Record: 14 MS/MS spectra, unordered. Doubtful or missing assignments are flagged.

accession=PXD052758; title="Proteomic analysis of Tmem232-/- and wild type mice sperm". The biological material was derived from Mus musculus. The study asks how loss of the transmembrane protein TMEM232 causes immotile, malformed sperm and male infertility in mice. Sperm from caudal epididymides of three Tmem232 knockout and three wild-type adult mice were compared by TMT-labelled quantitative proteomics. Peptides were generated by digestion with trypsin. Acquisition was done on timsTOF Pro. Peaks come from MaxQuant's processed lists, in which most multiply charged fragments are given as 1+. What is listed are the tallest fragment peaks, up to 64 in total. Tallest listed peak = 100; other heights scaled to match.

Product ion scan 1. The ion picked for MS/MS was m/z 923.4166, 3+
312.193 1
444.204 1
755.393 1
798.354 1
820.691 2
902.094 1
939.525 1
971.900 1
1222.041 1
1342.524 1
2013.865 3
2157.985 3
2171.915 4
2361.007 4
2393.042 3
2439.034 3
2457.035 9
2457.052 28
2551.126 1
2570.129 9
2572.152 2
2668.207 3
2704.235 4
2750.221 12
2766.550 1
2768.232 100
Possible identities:
1) TPLPSTSAAITINC[Carbamidomethyl]HTC[Carbamidomethyl]AYM[Oxidation]NDDAK - highly likely
Modifications: carbamidomethylation on C14, carbamidomethylation on C17 and oxidation on M20; Error: +1.0 ppm; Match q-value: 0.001
What each peak is: y16^2 = 971.900, y17 = 2013.865, y19 = 2171.915, y22 = 2457.052, y23 = 2570.129, b3 = 312.193, b8 = 755.393, b10 = 939.525, b23 = 2551.126, y22-64 = 2393.042, y22-18 = 2439.034, precursor = 2768.232

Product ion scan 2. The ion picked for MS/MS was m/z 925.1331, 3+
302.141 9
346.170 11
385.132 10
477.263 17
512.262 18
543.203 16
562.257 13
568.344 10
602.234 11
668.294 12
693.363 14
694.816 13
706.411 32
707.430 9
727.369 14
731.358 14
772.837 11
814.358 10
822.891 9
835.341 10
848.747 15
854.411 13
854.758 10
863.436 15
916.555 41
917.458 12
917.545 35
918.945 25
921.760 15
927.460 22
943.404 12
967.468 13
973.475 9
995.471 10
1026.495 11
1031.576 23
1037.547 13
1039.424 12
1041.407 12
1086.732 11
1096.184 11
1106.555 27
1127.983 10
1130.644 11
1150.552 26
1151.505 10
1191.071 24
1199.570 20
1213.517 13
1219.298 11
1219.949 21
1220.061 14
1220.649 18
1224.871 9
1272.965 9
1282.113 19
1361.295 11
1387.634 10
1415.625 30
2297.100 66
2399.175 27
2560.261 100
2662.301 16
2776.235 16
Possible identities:
1) IVYTSADGTEINEVEVDPITTFPLK + a sodium ion in place of a proton (+21.982 Da) (site open) - about even
What each peak is: y6 = 706.411, y8 = 916.555, y9 = 1031.576, y10 = 1130.644, y21 = 2297.100, y22^2 = 1199.570, y23^3 = 854.411, b4 = 477.263, b11 = 1150.552, b13 = 1415.625, y22-17^2 = 1191.071, a13 = 1387.634

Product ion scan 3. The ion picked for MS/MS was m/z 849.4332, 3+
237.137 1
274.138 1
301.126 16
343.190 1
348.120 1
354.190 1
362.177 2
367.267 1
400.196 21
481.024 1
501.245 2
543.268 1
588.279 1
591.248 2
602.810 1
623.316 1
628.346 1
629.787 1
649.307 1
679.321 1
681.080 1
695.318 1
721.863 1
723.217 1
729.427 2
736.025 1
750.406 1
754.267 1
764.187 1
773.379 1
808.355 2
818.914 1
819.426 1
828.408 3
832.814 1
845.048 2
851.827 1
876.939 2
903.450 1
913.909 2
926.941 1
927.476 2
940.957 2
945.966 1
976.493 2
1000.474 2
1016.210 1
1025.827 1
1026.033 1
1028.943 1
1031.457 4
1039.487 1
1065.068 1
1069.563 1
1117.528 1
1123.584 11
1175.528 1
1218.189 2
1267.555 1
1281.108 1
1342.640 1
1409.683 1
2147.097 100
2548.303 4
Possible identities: no confident match

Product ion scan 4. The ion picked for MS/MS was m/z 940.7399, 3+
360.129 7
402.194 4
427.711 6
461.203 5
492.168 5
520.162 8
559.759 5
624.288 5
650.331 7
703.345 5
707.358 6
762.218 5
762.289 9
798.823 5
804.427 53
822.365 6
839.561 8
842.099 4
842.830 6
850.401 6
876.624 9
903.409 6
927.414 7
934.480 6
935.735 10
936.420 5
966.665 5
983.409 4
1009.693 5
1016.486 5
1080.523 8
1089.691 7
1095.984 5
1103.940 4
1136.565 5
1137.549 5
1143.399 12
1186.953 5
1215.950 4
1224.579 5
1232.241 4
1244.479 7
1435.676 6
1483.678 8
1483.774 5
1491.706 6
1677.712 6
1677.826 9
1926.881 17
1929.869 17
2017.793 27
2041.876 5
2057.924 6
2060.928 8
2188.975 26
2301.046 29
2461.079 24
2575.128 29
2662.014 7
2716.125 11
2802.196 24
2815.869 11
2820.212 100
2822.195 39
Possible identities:
1) NMNC[Carbamidomethyl]IEMGGNPLENSGFEPGAFDGLK plus a sodium ion in place of a proton (+21.982 Da), site not determined - about even
What each peak is: y8 = 804.427, y10 = 1080.523, y11 = 1137.549, y12 = 1224.579, y16 = 1677.826, y22 = 2301.046, y23 = 2461.079, y24 = 2575.128, b3 = 360.129, b4 = 520.162, b10 = 1143.399, a4 = 492.168, precursor = 2820.212

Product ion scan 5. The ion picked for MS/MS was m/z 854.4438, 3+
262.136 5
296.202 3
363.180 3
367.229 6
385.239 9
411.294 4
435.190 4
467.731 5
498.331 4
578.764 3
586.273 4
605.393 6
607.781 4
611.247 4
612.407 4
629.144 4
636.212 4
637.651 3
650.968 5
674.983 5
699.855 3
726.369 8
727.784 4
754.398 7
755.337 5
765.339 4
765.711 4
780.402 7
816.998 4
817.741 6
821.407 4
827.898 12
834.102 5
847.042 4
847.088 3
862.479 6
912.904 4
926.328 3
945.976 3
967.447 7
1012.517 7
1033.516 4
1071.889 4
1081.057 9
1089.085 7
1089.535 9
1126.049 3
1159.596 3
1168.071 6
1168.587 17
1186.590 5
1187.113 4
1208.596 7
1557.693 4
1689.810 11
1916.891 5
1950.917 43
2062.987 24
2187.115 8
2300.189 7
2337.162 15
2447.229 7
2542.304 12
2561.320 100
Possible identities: unassigned

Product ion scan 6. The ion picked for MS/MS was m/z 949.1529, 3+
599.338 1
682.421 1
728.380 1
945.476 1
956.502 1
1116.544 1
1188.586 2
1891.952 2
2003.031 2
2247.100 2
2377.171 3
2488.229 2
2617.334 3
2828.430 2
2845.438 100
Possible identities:
1) IDKLEEDINSSMTNSTAASRPPVTLR - highly likely
Modifications: none; Error: +2.9 ppm; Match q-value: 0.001
What each peak is: y6 = 682.421, y18^2 = 945.476, y19 = 2003.031, y21 = 2247.100, y22^2 = 1188.586, y24 = 2617.334, b5 = 599.338, b6 = 728.380, b8 = 956.502, precursor = 2845.438

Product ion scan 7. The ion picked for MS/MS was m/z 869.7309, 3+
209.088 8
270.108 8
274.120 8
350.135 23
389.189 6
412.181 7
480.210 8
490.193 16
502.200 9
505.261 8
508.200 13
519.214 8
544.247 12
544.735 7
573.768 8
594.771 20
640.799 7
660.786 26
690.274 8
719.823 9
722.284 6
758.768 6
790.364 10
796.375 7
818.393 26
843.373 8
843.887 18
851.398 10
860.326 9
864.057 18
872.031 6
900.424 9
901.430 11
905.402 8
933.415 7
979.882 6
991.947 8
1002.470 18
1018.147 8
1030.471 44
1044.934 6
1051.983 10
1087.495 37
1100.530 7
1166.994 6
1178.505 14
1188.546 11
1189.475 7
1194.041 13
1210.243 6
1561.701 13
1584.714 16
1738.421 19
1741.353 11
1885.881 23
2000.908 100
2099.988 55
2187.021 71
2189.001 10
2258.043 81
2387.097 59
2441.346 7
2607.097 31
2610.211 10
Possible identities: no reliable match

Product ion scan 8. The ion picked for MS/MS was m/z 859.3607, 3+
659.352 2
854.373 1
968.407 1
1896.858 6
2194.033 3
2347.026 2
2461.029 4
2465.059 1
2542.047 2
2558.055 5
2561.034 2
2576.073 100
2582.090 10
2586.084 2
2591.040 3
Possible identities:
1) DDNPSLPPFERPEAEAMC[Carbamidomethyl]TSFK and a calcium ion in place of two protons (+37.947 Da), position not fixed by the fragments - about even
What each peak is: y16 = 1896.858, y19 = 2194.033, y21 = 2461.029, precursor = 2576.073

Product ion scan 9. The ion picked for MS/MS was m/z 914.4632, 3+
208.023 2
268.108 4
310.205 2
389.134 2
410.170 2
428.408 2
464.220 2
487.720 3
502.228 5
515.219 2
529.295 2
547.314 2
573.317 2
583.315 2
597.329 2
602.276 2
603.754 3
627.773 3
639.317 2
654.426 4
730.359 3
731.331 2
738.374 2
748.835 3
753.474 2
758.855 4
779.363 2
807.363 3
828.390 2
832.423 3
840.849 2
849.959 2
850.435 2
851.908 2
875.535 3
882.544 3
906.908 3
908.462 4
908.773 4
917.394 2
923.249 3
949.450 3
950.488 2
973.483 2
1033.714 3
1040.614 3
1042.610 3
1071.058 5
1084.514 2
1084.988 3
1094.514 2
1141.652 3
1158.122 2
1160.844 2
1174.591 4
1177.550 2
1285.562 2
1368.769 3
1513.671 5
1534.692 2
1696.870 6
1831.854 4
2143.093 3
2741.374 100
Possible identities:
1) KTFSHELSDFGLESTTGEVPVVAIR, carrying a sodium ion in place of a proton (+21.982 Da) at an undetermined site - about even
What each peak is: y6 = 654.426, y8 = 882.544, y10 = 1040.614, y11 = 1141.652, y16 = 1696.870, y20^2 = 1071.058, b6 = 730.359, b13 = 1513.671, y22-17^2 = 1174.591, b13-17^2 = 748.835, b20-17^2 = 1084.514, precursor-18^3 = 908.462, precursor-17^3 = 908.773, precursor = 2741.374

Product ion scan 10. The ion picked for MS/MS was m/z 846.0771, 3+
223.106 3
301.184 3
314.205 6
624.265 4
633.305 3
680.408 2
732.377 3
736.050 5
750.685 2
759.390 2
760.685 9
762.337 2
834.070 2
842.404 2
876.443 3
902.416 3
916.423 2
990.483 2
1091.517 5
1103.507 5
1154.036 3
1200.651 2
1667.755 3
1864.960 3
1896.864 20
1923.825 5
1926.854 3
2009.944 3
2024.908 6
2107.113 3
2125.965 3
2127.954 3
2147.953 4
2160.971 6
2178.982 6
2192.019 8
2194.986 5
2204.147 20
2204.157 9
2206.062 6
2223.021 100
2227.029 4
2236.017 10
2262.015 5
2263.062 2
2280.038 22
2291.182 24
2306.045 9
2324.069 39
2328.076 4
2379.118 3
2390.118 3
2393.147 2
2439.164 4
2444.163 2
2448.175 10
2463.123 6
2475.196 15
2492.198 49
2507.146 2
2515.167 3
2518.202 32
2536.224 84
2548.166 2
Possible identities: no reliable match

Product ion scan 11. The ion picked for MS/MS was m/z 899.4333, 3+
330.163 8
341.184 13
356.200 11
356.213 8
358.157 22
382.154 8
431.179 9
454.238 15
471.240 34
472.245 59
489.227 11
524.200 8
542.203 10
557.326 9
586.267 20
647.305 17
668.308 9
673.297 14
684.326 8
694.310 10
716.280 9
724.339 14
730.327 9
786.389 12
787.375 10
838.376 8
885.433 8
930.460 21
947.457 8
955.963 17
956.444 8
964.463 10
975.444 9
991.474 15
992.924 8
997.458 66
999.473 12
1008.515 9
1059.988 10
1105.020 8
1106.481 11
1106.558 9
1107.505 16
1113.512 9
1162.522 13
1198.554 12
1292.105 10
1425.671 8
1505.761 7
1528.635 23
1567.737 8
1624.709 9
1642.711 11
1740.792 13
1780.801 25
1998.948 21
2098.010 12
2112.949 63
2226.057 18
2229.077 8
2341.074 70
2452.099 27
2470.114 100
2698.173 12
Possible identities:
1) ILEDLDSLGVLVC[Carbamidomethyl]YMHNHN[Deamidated]HSTK - highly likely
Modifications: carbamidomethylation on C13 and deamidation on N19; Error: +1.7 ppm; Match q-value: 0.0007
What each peak is: y4 = 472.245, y6 = 724.339, y7 = 838.376, y8 = 975.444, y9 = 1106.481, y12 = 1528.635, y14 = 1740.792, y16^2 = 955.963, y17^2 = 999.473, y18 = 2112.949, y19 = 2226.057, y19^2 = 1113.512, y20 = 2341.074, y21 = 2470.114, y22^2 = 1292.105, b3 = 356.213, b4 = 471.240, b7 = 786.389, y4-18 = 454.238, y13-17 = 1624.709, y15-17 = 1780.801, y16-17^2 = 947.457, y19-17^2 = 1105.020, y20-17^2 = 1162.522, y21-18 = 2452.099, internal DLDS = 431.179

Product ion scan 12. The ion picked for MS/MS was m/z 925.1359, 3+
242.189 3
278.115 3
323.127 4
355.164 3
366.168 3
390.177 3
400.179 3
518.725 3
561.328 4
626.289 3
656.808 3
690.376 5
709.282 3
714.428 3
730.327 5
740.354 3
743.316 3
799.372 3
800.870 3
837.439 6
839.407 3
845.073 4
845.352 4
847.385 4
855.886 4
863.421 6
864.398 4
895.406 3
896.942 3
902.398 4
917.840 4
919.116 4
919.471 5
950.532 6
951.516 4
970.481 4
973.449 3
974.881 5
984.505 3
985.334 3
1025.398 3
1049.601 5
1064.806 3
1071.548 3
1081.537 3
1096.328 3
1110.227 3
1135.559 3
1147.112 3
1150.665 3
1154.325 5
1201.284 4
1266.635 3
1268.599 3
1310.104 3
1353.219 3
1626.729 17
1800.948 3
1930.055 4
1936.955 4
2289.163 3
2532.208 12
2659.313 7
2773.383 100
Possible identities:
1) IKEDEDDKTVMDLAVVLFETATLR, carrying a sodium ion in place of a proton (+21.982 Da) at an undetermined site - about even
What each peak is: y5 = 561.328, y6 = 690.376, y7 = 837.439, y8 = 950.532, y9 = 1049.601, y16 = 1800.948, y22 = 2532.208, y22^2 = 1266.635, b2 = 242.189, b6 = 730.327, b7 = 845.352, b8 = 973.449, b17 = 1936.955, y19-17^2 = 1071.548, y20-18^2 = 1135.559, precursor-18^3 = 919.116, precursor-17^3 = 919.471, precursor = 2773.383

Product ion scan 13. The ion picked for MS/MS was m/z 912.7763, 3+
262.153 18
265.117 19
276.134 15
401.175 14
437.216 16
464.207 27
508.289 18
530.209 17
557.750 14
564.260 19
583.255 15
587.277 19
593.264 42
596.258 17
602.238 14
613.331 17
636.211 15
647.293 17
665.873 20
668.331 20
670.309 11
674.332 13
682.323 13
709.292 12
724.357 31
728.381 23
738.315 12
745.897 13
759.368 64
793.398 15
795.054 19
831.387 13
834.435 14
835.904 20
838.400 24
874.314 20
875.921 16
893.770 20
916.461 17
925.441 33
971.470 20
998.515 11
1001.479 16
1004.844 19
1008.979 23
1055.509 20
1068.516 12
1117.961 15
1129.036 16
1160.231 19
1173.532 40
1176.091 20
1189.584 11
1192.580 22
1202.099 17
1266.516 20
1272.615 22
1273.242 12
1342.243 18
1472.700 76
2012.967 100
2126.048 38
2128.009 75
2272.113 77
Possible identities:
1) STFQFLYTYIAEVDGEISSSHVSR - highly likely
Modifications: none; Error: -0.3 ppm; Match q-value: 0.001
What each peak is: y2 = 262.153, y7 = 759.368, y11 = 1173.532, y11^2 = 587.277, y12 = 1272.615, y14 = 1472.700, y15^2 = 793.398, y17^2 = 925.441, y18 = 2012.967, y19 = 2126.048, b4 = 464.207, b6 = 724.357, y17-18^2 = 916.461, y21-17^2 = 1192.580, b5-18 = 593.264

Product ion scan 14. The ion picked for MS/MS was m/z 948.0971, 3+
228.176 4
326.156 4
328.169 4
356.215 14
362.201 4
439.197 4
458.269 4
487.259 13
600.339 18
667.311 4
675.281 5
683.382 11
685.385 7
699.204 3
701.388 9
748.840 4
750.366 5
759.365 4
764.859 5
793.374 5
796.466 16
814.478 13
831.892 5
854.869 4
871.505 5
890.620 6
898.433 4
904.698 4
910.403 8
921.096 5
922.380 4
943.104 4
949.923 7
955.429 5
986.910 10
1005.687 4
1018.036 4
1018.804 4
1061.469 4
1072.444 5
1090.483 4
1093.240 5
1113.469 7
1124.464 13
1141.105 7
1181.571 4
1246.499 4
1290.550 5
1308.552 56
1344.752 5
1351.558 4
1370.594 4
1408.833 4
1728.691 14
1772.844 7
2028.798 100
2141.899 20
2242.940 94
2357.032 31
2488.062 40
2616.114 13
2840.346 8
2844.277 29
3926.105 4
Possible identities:
1) IIEMITIGDQPFNDYDYC[Carbamidomethyl]NTELR + a sodium ion in place of a proton (+21.982 Da) (site open) - about even
What each peak is: y7 = 955.429, y16 = 2028.798, y17 = 2141.899, y18 = 2242.940, y21 = 2616.114, y21^2 = 1308.552, y22^3 = 910.403, b3 = 356.215, b4 = 487.259, b5 = 600.339, b6 = 701.388, b7 = 814.478, b8 = 871.505, b15 = 1772.844, y18-17^2 = 1113.469, b6-18 = 683.382, b7-18 = 796.466